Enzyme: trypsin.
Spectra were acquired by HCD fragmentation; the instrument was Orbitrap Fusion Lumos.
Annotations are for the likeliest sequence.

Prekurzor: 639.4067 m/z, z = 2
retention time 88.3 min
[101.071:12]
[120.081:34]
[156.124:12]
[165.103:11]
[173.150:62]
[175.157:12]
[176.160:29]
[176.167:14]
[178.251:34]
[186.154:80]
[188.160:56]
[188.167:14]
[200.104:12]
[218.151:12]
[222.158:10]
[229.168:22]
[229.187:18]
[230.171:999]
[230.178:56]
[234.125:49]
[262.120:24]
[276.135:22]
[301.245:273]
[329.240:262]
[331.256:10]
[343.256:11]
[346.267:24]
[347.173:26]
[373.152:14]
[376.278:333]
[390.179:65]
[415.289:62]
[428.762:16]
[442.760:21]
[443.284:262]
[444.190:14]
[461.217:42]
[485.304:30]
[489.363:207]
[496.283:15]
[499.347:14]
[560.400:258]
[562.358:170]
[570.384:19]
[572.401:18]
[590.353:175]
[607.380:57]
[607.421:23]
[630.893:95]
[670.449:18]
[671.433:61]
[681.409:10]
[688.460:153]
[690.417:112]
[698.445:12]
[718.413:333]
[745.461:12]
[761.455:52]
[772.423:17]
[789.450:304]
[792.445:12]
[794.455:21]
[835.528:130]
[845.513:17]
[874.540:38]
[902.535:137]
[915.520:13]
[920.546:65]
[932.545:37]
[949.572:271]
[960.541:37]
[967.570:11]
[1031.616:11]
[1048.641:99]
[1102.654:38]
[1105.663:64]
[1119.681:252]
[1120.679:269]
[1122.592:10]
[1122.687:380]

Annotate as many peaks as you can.
y1 376.278; y2 489.363; y3 560.400; y4 688.460; y5 835.528; y6 949.572; b1 329.240; b2 443.284; b3 590.353; b4 718.413; b5 789.450; b6 902.535; y4-H2O 670.449; y4-NH3 671.433; y6-NH3 932.545; b5-NH3 772.423; a1 301.245; a2 415.289; a3 562.358; a4 690.417; a5 761.455; a6 874.540; p-NH3^2 630.893; internal-QA 200.104; internal-NF-CO 234.125; internal-NF 262.120; internal-FQ 276.135; internal-FQA 347.173; internal-NFQ 390.179; internal-NFQA 461.217; imm Q 101.071; imm F 120.081; intact tag 230.171

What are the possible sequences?
[TMT6plex]-VNFQALK[TMT6plex] (99%)

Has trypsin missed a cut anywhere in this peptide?
Zero.

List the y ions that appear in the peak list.
y1, y2, y3, y4, y5 and y6.

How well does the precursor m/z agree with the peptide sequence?
Calc. m/z 639.4027, error +6.2 ppm.

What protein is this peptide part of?
Chromosome segregation ATPase-like protein (Dhaf_2035, B8FRF7), residues 812 to 818.